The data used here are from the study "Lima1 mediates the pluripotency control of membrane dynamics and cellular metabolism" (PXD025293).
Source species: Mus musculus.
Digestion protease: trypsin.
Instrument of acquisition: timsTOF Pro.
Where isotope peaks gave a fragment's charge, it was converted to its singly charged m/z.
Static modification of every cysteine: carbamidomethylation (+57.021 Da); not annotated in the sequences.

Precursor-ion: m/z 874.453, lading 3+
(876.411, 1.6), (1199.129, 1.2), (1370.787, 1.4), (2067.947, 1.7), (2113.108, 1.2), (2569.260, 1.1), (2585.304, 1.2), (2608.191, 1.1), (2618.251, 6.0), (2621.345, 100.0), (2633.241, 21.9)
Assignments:
- 1199.13: y21++
- 1370.79: y12
- 2113.11: y18
- 2621.35: precursor
First choice: SHGQVQCVAFHPSRPFLLVASQR
Probability: 60%
Not ruled out: none of these (confidence 40%)
Measured neutral mass: 2620.337 Da